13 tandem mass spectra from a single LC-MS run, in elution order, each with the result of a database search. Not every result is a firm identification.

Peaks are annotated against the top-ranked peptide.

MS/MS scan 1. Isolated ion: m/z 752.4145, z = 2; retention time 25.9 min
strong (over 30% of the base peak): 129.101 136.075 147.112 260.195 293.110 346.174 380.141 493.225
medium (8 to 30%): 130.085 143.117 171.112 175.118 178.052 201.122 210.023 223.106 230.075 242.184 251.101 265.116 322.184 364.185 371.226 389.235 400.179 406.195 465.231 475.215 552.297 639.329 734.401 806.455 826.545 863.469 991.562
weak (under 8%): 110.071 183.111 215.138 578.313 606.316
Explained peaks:
* 991.562 = y8+
* 863.469 = y7+
* 143.117 = a2+
* 400.179 = b4+
* 171.112 = b2+
* 322.184 = y2+
* 175.118 = y1+
Suggested sequence: AVNDIKGGK(+57.02)IEFR (confidence 0.30) / AVNDIKGGKIE(+57.02)FR (confidence 0.05)
Positional isomers that this scan does not fully resolve.

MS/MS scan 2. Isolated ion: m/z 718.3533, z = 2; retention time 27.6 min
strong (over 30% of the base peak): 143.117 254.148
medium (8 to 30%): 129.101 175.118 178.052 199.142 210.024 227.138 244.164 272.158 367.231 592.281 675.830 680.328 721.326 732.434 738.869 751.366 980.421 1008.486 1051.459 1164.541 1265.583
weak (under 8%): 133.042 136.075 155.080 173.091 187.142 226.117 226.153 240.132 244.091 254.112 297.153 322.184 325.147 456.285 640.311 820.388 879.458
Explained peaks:
* 143.117 = a1+
* 254.148 = b2-H2O+
* 1164.541 = y9+
* 1051.459 = y8+
* 175.118 = y1+
* 980.421 = y7+
* 367.231 = b3-H2O+
* 1265.583 = y10+
* 272.158 = b2+
* 244.164 = a2+
* 721.326 = y5+
* 592.281 = y4+
* 456.285 = b4+
* 820.388 = y6+
* 133.042 = imm(C(cam))
Suggested sequence: (+57.02)-ITLAC(+57.02)VEC(+57.02)KER (confidence 0.85)
PTMs: carbamidomethylation on the N-terminus, carbamidomethylation on C5 and carbamidomethylation on C8
Mass error: -2.7 ppm
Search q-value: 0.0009

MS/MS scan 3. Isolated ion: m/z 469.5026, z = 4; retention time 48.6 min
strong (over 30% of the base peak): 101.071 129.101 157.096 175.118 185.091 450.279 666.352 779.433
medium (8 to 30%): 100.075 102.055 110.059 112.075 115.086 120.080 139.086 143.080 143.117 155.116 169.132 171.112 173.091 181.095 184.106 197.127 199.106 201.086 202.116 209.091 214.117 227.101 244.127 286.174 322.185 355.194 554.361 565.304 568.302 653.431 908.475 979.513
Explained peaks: nothing assigned
Suggested sequence: unknown

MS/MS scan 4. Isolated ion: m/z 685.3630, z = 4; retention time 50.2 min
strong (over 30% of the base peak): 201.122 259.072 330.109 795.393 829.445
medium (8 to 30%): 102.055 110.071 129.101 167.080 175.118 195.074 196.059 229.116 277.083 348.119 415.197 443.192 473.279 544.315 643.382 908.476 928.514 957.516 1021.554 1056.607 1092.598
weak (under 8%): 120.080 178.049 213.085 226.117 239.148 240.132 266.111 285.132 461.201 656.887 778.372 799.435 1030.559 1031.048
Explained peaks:
* 829.445 = y8+
* 201.122 = a2+
* 110.071 = imm(H)
* 229.116 = b2+
* 928.514 = y9+
* 544.315 = y5+
* 175.118 = y1+
* 643.382 = y6+
* 1056.607 = y10+
* 1021.554 = y19-H2O++
* 473.279 = y4+
* 102.055 = imm(E)
* 120.080 = imm(F)
* 1030.559 = y19++
* 656.887 = y12++
Suggested sequence: VENPTHFSVEGIDKQKVGEVAANIR with an M+1 precursor (confidence 0.85)
PTMs: none
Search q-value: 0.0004

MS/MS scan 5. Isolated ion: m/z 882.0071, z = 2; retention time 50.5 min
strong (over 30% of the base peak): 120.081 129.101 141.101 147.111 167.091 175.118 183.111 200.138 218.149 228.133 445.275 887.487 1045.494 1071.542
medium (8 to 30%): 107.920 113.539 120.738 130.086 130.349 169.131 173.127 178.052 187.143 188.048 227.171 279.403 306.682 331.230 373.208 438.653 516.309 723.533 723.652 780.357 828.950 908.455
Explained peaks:
* 129.101 = y1-H2O+
* 200.138 = a3+
* 147.111 = y1+
* 218.149 = y2+
* 445.275 = y4+
* 228.133 = b3+
* 516.309 = y5+
* 780.357 = b8+
* 130.086 = y1-NH3+
* 331.230 = y3+
* 908.455 = b9+
Suggested sequence: LGGSAAH(+57.02)EKLLLANLAK (confidence 0.30) / (+57.02)-LGGSAAHEKLLLANLAK (confidence 0.30)
Positional isomers that this scan does not fully resolve.

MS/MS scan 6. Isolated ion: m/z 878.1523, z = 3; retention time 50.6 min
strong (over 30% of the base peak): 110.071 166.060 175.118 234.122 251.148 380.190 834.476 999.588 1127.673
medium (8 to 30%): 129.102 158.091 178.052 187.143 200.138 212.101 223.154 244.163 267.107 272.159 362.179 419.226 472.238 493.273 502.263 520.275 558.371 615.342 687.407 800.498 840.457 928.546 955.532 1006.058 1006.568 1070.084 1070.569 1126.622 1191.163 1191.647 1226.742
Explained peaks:
* 251.148 = b2+
* 380.190 = b3+
* 834.476 = y15++
* 110.071 = imm(H)
* 999.588 = y9+
* 175.118 = y1+
* 1127.673 = y10+
* 1191.163 = y21++
* 223.154 = a2+
* 558.371 = y5+
* 1006.568 = y18++ isotope
* 1126.622 = y20++
* 800.498 = y7+
* 1070.084 = y19++
* 267.107 = int(HE)
* 362.179 = b3-H2O+
* 928.546 = y8+
* 955.532 = y17++
* 200.138 = int(KA)
* 158.091 = y1-NH3+
* 687.407 = y6+
* 493.273 = b4+
* 1006.058 = y18++
* 472.238 = int(EIQT)
* 1226.742 = y11+
Suggested sequence: IHEIQTIEQANQVKAQLEGVKVR with an M+1 precursor (confidence 0.99)
PTMs: none
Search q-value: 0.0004

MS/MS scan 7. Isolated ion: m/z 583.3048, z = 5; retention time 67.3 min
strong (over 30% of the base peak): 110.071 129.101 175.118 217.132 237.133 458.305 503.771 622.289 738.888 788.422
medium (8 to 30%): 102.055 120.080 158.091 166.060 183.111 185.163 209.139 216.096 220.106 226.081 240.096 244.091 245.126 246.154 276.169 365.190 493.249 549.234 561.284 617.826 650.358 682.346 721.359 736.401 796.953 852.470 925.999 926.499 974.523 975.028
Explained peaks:
* 503.771 = y8++
* 237.133 = b2+
* 110.071 = imm(H)
* 175.118 = y1+
* 622.289 = b5+
* 458.305 = y4+
* 788.422 = y13++
* 738.888 = y12++
* 217.132 = int(PF-CO)
* 102.055 = imm(E)
* 365.190 = b3+
* 852.470 = y14++
* 120.080 = imm(F)
* 682.346 = y11++
* 617.826 = y10++
* 493.249 = b4+
* 975.028 = y16++ isotope
* 926.499 = y15++ isotope
* 245.126 = int(PF)
* 158.091 = y1-NH3+
* 276.169 = int(FK)
* 561.284 = y9++
* 226.081 = int(NE-H2O)
* 721.359 = b6+
* 974.523 = y16++
* 246.154 = y2+
* 925.999 = y15++
* 209.139 = a2+
* 549.234 = int(DNRY)
* 244.091 = int(NE)
* 216.096 = int(NE-CO)
Suggested sequence: VHQQEVNEPFKVLELDNRYDVIAR with an M+1 precursor (confidence 0.98)
PTMs: none
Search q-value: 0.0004

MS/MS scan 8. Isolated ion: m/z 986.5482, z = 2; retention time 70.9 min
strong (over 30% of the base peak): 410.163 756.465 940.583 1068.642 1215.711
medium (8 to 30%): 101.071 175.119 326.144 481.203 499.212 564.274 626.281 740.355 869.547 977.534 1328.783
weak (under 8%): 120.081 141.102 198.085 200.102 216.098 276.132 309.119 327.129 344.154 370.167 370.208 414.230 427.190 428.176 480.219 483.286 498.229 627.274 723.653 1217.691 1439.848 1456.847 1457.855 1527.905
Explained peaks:
* 756.465 = y6+
* 1215.711 = y10+
* 940.583 = y8+
* 1068.642 = y9+
* 869.547 = y7+
* 101.071 = a1+
* 1328.783 = y11+
* 175.119 = y1+
* 740.355 = b7-NH3+
* 499.212 = b5-NH3+
* 977.534 = prec-H2O++
* 326.144 = b3-H2O+
* 626.281 = b6-H2O+
* 120.081 = imm(F)
* 370.208 = int(PSK(+57.02))
* 1457.855 = y12+ isotope
* 200.102 = int(AQ)
* 216.098 = b2+
* 627.274 = b6-NH3+
* 344.154 = b3+
* 276.132 = int(FQ)
* 1456.847 = y12+
* 414.230 = int(TAQL)
* 1527.905 = y13+
* 483.286 = int(LPSK(+57.02))
* 198.085 = b2-H2O+
* 427.190 = b4-H2O+
* 428.176 = b4-NH3+
* 498.229 = b5-H2O+
* 327.129 = b3-NH3+
Suggested sequence: QSQTAQLFQALPSK(+57.02)LVR (confidence 0.70)

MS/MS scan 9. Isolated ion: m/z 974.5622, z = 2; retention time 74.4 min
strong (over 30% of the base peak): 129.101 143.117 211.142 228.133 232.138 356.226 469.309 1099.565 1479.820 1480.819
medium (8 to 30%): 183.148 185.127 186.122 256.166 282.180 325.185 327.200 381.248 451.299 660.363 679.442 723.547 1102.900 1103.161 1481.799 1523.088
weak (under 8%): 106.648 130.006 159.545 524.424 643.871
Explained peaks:
* 1099.565 = y11+
* 469.309 = b4+
* 143.117 = a1+
* 356.226 = b3+
* 232.138 = y2+
* 228.133 = b2+
* 211.142 = int(LP)
* 451.299 = b4-H2O+
* 660.363 = y6+
* 183.148 = int(LP-CO)
* 282.180 = int(PIA)
* 186.122 = int(GK)
* 325.185 = int(VPAG)
* 679.442 = b6+
* 381.248 = int(PIAV)
* 185.127 = int(IA)
Suggested sequence: (+57.02)-IGKLPIAVPAGVDVTIDGR (confidence 0.30) / IGK(+57.02)LPIAVPAGVDVTIDGR (confidence 0.05)
Positional isomers that this scan does not fully resolve.

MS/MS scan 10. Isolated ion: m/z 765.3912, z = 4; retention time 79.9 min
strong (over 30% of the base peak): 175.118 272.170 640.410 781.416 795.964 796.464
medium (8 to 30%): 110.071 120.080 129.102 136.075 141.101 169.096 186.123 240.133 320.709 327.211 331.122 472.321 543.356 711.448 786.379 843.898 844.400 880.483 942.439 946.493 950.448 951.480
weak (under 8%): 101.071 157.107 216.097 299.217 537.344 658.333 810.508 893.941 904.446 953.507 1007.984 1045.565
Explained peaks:
* 175.118 = y1+
* 844.400 = y13++ isotope
* 120.080 = imm(F)
* 169.096 = b2-NH3+
* 950.448 = y15++
* 843.898 = y13++
* 136.075 = imm(Y)
* 946.493 = b9+
* 186.123 = b2+
* 786.379 = y12++
* 110.071 = imm(H)
* 157.107 = y1-H2O+
* 1045.565 = b10+
* 101.071 = imm(Q)
Suggested sequence: GKVFNTLGEVLNVDEQYTGERWPIHR with an M+1 precursor (confidence 0.90)
PTMs: none
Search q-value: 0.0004

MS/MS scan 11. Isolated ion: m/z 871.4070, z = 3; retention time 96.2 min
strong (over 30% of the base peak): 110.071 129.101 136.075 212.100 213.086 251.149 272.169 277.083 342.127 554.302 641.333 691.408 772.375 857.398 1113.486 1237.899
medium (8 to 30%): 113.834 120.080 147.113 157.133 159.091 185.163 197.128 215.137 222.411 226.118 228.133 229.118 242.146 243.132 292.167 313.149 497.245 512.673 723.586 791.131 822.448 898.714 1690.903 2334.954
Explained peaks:
* 641.333 = y6+
* 1113.486 = y10+
* 691.408 = b6+
* 554.302 = y5+
* 772.375 = y7+
* 342.127 = int(PDE)
* 272.169 = y2+
* 110.071 = imm(H)
* 251.149 = b2+
* 822.448 = b7+
Suggested sequence: LHILDVMM(+15.99)EAIDTPDEMSPNAPR with an M+1 precursor (confidence 0.85)
PTMs: oxidation on M8
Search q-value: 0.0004

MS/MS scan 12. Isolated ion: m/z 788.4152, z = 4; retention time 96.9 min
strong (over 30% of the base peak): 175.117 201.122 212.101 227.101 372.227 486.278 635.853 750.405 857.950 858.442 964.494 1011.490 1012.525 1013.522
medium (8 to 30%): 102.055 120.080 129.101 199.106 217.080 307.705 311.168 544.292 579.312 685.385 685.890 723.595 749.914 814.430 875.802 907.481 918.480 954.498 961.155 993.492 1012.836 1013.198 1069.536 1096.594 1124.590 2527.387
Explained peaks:
* 175.117 = y1+
* 1012.525 = y27+++
* 372.227 = y6++
* 857.950 = y15++
* 1011.490 = b9+
* 212.101 = int(PN)
* 486.278 = y8++
* 635.853 = y11++
* 964.494 = y17++
* 227.101 = int(PE)
* 685.890 = y12++ isotope
* 1124.590 = b10+
* 961.155 = y25+++
* 954.498 = b26+++
* 217.080 = int(SE)
* 685.385 = y12++
* 199.106 = int(PE-CO)
* 814.430 = y14++
* 749.914 = y13++
* 993.492 = b9-H2O+
* 311.168 = int(PNV)
* 307.705 = y5++
* 907.481 = y16++
* 579.312 = y10++
* 1096.594 = a10+
* 1069.536 = y9-NH3+
* 102.055 = imm(E)
Suggested sequence: LGPEEITRDIPNVSEEVLADLDERGIIR with an M+2 precursor (confidence 0.95)
PTMs: none
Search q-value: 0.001

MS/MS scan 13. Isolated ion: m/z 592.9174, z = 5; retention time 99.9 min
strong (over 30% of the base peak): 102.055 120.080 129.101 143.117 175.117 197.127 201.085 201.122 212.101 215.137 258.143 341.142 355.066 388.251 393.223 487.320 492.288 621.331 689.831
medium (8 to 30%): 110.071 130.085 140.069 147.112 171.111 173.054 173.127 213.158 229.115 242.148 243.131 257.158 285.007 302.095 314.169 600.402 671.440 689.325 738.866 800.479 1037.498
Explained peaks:
* 129.101 = y1-H2O+
* 215.137 = a2+
* 102.055 = a1+
* 388.251 = y3+
* 258.143 = y2-NH3+
* 341.142 = int(PNE)
* 487.320 = y4+
* 689.831 = b12++ isotope
* 314.169 = int(IEA)
* 671.440 = y6+
* 147.112 = y1+
* 738.866 = b13++
* 689.325 = b12++
* 257.158 = y2-H2O+
* 110.071 = imm(H)
* 130.085 = y1-NH3+
* 800.479 = y7+
* 243.131 = b2+
* 600.402 = y5+
* 302.095 = int(GDE)
Suggested sequence: ELSIKHDVDPNEVVAVGDEIEALVLQK with an M+1 precursor (confidence 0.90)
PTMs: none
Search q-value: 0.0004

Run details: Material from Streptomyces coelicolor A3(2) was analysed. The sample: strain: A3(2); material: 70S ribosome fraction; genotype: wild type; treatment: untreated. Protease: trypsin. Measured on Q Exactive (HCD).